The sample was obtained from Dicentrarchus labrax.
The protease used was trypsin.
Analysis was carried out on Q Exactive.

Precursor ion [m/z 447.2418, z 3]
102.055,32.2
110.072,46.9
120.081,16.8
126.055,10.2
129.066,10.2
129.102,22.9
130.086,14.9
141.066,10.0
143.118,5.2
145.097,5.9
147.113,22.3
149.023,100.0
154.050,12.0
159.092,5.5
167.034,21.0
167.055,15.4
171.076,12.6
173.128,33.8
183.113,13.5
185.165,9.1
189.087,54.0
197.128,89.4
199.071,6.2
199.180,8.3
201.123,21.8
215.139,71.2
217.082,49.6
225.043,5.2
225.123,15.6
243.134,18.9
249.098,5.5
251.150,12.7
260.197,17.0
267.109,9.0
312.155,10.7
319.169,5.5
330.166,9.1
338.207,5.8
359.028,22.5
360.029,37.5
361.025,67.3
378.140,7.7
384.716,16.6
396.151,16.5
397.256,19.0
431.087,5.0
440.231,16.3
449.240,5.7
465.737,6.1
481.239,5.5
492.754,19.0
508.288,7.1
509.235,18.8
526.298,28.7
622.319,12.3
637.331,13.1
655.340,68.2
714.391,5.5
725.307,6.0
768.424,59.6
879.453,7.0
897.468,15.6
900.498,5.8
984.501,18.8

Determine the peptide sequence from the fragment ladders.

The 3+ precursor at m/z 447.2418 corresponds to a neutral mass of 1338.704 Da.

y series, C-terminal residue first, counted from water plus a proton (19.018):
y1 147.113: +128.095 = K
y2 260.197: +113.084 = L/I
y3 397.256: +137.059 = H
y4 526.298: +129.042 = E
y5 655.340: +129.042 = E
y6 768.424: +113.084 = L/I
y7 897.468: +129.044 = E
y8 984.501: +87.033 = S
Gap between the last y ion and the whole peptide (MH+): 355.21 = an unread stretch

The steps fix <355.21>SELEEHLK, where a mass stands for residues that they leave open. Mass does not tell L from I, so L stands for either.

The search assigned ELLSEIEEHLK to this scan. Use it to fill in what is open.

- ELL: calculated 355.211, observed 355.21
Peptide mass: 1338.703 Da (calculated).

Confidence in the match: very high
Identified fragments:
  215.139 a2
  655.340 y5
  768.424 y6
  189.087 int(SE-CO)
  217.082 int(SE)
  110.072 imm. H
  173.128 int(LS-CO)
  102.055 a1
  526.298 y4
  129.102 y1-H2O
  147.113 y1
  201.123 int(LS)
  397.256 y3
  492.754 y8^2
  243.134 b2
  984.501 y8
  509.235 int(IEEH)
  260.197 y2
  384.716 y6^2
  396.151 int(EEH)
  440.231 y7-H2O^2
  897.468 y7
  225.123 b2-H2O
  130.086 y1-NH3
  183.113 int(LS-H2O)
  637.331 y5-H2O
  251.150 int(HL)
  312.155 int(LSE-H2O)
  330.166 int(LSE)
  267.109 int(EH)
  378.140 int(EEH-H2O)
  508.288 y4-H2O
  879.453 y7-H2O
  199.071 int(SE-H2O)
  338.207 b3-H2O
  449.240 y7^2
  319.169 y5-H2O^2
  249.098 int(EH-H2O)